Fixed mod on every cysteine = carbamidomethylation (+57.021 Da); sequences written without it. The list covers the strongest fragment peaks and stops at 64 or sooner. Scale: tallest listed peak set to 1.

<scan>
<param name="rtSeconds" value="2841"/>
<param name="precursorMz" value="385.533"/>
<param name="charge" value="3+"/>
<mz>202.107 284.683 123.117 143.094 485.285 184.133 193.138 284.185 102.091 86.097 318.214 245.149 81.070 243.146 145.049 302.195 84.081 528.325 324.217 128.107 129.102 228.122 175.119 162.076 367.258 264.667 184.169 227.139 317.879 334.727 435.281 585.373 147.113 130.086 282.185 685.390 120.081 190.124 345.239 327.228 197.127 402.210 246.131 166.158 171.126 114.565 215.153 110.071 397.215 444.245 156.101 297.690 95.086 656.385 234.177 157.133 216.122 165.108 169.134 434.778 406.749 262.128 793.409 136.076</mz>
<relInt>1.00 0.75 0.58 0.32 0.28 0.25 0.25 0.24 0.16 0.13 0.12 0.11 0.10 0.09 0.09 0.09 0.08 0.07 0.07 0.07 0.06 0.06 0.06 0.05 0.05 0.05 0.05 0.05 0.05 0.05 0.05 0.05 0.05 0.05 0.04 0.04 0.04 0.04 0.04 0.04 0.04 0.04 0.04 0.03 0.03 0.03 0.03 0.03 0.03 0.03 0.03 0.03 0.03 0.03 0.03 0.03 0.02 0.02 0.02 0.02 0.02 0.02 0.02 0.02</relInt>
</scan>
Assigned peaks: 147.113 [y1 +K] | 282.185 [y4^2 +FRI] | 793.409 [y6 +DD] | 397.215 [y6^2] | 129.102 [y1-18] | 130.086 [y1-17] | 84.081 [immonium K-17] | 86.097 [immonium L/I] | 120.081 [immonium F]
Leading candidate: M(ox)TLDDFRIK
Confidence in the match: 90%
Runners-up: none
Modifications: oxidation on M1 | Calculated mass: 1153.5801 Da | Protein: Keratin, type I cytoskeletal 9 (KRT9, P35527) | Taxon: Homo sapiens | Observed mass: 1153.577 Da | Order not shown by the fragments: M1-L3, F6-I8

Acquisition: The biological material was derived from Mus musculus. Proteolytic enzyme: trypsin. Peptide fragmentation: HCD.